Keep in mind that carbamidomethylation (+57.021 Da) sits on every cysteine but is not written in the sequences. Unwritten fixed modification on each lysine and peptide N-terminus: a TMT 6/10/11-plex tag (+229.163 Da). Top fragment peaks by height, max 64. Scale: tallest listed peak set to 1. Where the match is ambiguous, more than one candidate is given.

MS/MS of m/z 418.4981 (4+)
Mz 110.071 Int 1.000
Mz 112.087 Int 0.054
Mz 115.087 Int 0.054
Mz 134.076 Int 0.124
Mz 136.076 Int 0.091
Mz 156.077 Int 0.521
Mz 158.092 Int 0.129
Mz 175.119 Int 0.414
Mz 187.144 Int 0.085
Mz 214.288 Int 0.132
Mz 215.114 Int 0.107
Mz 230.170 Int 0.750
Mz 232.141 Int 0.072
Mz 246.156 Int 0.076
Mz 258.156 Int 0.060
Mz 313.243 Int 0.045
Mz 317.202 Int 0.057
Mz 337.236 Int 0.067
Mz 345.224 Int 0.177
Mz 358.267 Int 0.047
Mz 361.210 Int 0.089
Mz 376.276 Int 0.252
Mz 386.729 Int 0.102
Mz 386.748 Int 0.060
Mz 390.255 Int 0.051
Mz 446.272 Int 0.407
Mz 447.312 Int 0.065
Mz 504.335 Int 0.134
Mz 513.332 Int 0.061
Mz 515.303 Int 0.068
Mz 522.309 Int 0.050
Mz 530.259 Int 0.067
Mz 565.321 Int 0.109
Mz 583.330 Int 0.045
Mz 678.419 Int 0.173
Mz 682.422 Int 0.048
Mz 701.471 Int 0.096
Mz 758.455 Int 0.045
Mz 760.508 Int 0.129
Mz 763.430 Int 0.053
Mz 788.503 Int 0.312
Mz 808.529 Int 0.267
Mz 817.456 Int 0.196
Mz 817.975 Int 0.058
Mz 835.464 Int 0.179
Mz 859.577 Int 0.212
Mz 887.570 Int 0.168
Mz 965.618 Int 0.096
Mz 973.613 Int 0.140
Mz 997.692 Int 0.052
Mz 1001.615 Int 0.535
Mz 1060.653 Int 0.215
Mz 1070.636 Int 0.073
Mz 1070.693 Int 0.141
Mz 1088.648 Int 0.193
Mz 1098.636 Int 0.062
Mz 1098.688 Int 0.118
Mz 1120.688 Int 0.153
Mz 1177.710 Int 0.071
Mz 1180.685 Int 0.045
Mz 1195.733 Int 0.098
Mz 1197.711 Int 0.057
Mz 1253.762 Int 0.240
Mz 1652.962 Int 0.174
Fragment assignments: {"y1 +R": 175.12, "y2 +G": 232.14, "y3 +I": 345.22, "y4 +T": 446.27, "y5 +H": 583.33, "b2 +KN": 701.47, "b3 +S": 788.50, "b4 +V": 887.57, "b5 +N": 1001.62, "b6 +S": 1088.65, "y1-NH3": 158.09, "y2-NH3": 215.11, "y5-H2O": 565.32, "b6-H2O": 1070.64, "a3": 760.51, "a4": 859.58, "a6": 1060.65, "Imm-H": 110.07, "Imm-R-NH3": 112.09, "intact tag": 230.17}
Possible peptides:
1) KNSVNSHTIGR (0.99)
Molecular formula: C65[13C]8H125N21[15N]2O21; Precursor mass error: +0.2 ppm; Matched intensity: 52%; Bond coverage: 9 of 10; Source protein: Protein-glutamine gamma-glutamyltransferase E (TGM3, Q08188); Position in protein: 411-421; Organism: Homo sapiens; Measured neutral mass: 1669.963 Da; Specificity: one end was not made by the enzyme; Stretches of unproven order: K1-N2

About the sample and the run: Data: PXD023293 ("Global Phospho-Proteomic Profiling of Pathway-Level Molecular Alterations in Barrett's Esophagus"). The specimen is from Homo sapiens. Experimental condition: material: esophageal biopsy; multiplexed: Barrett's esophagus, paired adjacent normal and non-Barrett's control biopsies. The proteins were cleaved with trypsin. Data acquired on Q Exactive HF-X. Fragment m/z values are singly charged equivalents where a charge could be assigned, and as recorded otherwise.